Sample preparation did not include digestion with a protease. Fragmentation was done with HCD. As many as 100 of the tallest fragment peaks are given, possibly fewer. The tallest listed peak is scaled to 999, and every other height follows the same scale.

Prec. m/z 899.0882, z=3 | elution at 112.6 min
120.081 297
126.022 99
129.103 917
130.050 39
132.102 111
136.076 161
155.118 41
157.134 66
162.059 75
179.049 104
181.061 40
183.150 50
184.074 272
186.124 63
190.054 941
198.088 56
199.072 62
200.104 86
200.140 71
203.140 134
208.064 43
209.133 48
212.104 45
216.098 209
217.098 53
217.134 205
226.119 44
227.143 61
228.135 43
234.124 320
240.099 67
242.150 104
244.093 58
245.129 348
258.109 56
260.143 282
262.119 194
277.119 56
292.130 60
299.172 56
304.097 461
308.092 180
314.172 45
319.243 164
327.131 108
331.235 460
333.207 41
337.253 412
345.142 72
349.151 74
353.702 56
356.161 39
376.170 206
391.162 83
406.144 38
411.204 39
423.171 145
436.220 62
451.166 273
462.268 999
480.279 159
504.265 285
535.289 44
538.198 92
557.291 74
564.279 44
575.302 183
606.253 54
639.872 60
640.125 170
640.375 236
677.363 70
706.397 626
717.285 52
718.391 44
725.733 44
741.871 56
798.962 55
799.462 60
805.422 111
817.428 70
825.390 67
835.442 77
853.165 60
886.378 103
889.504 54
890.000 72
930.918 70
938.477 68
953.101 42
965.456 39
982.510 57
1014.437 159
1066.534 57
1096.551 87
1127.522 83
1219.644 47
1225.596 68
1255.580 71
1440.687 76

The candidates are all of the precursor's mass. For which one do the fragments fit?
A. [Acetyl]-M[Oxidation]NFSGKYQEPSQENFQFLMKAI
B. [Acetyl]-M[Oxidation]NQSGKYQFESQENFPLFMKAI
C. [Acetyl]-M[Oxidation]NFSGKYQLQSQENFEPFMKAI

Answer: C

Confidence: near certain
Fragment matches:
ion	m/z
imm(F)	120.081
y1	132.102
imm(Y)	136.076
a1	162.059
internal GK	186.124
b1	190.054
internal QS-H2O	198.088
internal KA	200.140
y2	203.140
internal QS	216.098
internal PF-CO	217.134
internal NF-CO	234.124
b2-CH4SO	240.099
internal QL	242.150
internal EN	244.093
internal PF	245.129
internal QE	258.109
internal MK	260.143
internal NF	262.119
internal FE	277.119
internal YQ	292.130
b2	304.097
internal SQE-H2O	327.131
y3	331.235
internal SQE	345.142
internal NFS	349.151
y6 2+	353.702
internal PFM	376.170
internal ENF	391.162
a3	423.171
internal SGKY	436.220
b3	451.166
internal PFMK	504.265
b4	538.198
internal PFMKA	575.302
y6	706.397
y7-H2O	817.428
y7	835.442
b7	886.378
b15 2+	930.918
y8	982.510
b8	1014.437
y9	1096.551
b9	1127.522
y10	1225.596
b10	1255.580
y12	1440.687